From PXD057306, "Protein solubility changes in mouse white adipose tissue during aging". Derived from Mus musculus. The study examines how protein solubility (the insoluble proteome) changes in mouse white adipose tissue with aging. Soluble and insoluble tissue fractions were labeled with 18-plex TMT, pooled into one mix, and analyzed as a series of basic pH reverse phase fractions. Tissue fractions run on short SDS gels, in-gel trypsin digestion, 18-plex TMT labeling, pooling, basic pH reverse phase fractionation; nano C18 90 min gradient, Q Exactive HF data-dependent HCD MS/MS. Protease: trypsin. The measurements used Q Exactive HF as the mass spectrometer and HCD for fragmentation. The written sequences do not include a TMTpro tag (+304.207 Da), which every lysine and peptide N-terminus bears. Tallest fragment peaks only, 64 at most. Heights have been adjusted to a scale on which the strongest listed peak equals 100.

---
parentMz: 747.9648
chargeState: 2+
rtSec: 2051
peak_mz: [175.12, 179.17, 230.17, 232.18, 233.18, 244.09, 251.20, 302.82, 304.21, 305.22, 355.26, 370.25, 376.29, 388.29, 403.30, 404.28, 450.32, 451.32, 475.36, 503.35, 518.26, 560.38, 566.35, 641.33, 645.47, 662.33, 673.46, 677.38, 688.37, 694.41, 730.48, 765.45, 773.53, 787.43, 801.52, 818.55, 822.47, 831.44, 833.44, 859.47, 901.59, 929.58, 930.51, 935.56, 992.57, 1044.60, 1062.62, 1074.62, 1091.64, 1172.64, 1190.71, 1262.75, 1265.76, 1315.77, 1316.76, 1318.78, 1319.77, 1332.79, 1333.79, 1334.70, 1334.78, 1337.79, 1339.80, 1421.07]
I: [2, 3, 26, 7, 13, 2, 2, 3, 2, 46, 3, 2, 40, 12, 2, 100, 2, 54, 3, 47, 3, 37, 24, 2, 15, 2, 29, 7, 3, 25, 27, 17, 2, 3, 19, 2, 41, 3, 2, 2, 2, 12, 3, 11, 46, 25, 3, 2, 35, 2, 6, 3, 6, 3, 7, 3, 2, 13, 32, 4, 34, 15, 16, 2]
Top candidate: VVGLGAQDK
Reliability: 99%
Other possibilities: none
Modifications: only the fixed ones
Elemental formula: C54[13C]14H117N13[15N]4O19
Theoretical neutral mass: 1493.9063 Da
Share of listed intensity explained: 72%
Order taken from the database: none
Identified fragments:
- 404.28: b1
- 451.32: y1
- 503.35: b2
- 305.22: tag ion
- 992.57: y7
- 822.47: y5
- 376.29: a1
- 560.38: b3
- 1091.64: y8
- 673.46: b4
- 730.48: b5
- 694.41: y3
- 1044.60: b8
- 566.35: y2
- 801.52: b6
- 765.45: y4
- 645.47: a4
- 929.58: b7
- 935.56: y6
- 677.38: y3-NH3
- 475.36: a2
- 773.53: a6
- 1074.62: y8-NH3
- 901.59: a7
- 244.09: internal QD